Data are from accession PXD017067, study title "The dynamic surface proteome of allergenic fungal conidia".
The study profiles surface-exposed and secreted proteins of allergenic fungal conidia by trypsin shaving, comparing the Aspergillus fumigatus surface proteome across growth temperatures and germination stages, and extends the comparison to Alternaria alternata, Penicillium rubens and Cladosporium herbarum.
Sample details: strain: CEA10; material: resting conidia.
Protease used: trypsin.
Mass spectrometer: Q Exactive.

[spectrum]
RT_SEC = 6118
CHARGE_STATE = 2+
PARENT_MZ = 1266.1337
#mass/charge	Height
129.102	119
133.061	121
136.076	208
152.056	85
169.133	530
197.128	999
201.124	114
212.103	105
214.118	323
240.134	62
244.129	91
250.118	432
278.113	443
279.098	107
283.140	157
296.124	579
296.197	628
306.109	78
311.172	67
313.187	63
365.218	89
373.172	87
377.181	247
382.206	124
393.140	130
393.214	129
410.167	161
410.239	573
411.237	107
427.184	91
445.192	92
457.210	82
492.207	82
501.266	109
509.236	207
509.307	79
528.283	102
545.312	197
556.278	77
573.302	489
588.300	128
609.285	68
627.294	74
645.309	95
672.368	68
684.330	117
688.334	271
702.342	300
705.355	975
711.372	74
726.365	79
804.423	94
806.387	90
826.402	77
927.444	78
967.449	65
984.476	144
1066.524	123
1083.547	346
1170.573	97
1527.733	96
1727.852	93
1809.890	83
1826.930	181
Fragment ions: y1 +N = 133.061 | y2 +Y = 296.124 | y3 +N = 410.167 | y4 +V = 509.236 | y6 +PV = 705.355 | y7 +V = 804.423 | b3 +SGV = 244.129 | b4 +E = 373.172 | b5 +K = 501.266 | b6 +S = 588.300 | b7 +N = 702.342 | b10 +PNA = 984.476 | b11 +V = 1083.547 | b12 +S = 1170.573 | b15 +LED = 1527.733 | b17 +TV = 1727.852 | b18 +V = 1826.930 | y2-H2O = 278.113 | y2-NH3 = 279.098 | y3-NH3 = 393.140 | y4-NH3 = 492.207 | y6-NH3 = 688.334 | b7-H2O = 684.330 | b10-NH3 = 967.449 | b11-NH3 = 1066.524 | b16-NH3++ = 806.387 | b18-NH3 = 1809.890 | internal VP-CO = 169.133 | internal VP = 197.128 | internal SL = 201.124 | internal NP = 212.103 | internal VN = 214.118 | internal PNA = 283.140 | internal VVP = 296.197 | internal VVN = 313.187 | internal VNY = 377.181 | internal PNAV = 382.206 | internal PVVN = 410.239 | internal SLED = 445.192 | internal PVVNY = 573.302 | imm. Y = 136.076
Proposed peptide: SGVEKSNPNAVSLEDTVVPVVNYN (confident)
Modifications: none; Molecular formula: C109H175N29O40; Error: -0.9 ppm; Share of listed intensity explained: 81%; Bond coverage: 15 of 23; Protein match: Dipeptidyl-peptidase 5 (AFUA_2G09030, P0C959); Cleavage: one end was not made by the enzyme; Order not shown by the fragments: S1-V3, P8-A10, L13-D15, T16-V17, P19-V20